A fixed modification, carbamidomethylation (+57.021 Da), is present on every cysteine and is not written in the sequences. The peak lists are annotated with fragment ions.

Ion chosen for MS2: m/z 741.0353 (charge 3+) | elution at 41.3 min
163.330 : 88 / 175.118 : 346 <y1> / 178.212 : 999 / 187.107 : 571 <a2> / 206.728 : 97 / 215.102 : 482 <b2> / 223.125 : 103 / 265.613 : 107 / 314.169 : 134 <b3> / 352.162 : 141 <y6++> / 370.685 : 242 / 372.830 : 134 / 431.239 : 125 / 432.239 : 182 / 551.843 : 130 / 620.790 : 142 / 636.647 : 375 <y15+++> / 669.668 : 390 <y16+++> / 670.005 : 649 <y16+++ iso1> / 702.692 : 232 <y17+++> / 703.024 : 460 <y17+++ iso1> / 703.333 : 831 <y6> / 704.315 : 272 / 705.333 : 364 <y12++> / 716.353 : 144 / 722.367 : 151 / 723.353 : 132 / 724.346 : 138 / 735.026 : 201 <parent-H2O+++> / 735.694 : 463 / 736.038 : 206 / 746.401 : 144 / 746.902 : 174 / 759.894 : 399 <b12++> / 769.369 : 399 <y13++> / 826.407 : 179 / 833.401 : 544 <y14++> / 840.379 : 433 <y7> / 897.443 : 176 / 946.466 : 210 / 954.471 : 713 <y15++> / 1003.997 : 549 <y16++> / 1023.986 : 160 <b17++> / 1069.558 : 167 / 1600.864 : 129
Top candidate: DVVK(+114.04)QQGLRQDHPGQMDR (prob. 0.90)
Elemental formula: C90H149N33O31S | Theoretical neutral mass: 2220.0818 Da | Mass error: +1.0 ppm | Protein: E3 ubiquitin-protein ligase RNF213 (RNF213, Q63HN8) | Precursor neutral mass: 2220.084 Da

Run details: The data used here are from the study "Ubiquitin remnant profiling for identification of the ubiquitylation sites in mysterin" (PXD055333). Sample source (organism): Homo sapiens. Experimental condition: strain: HEK293T; material: cells; genotype: mysterin wild type overexpression; extract: K-ε-GG ubiquitin remnant peptide enrichment. The protease here was trypsin. The spectra come from Orbitrap Fusion Lumos, and fragmentation was by HCD.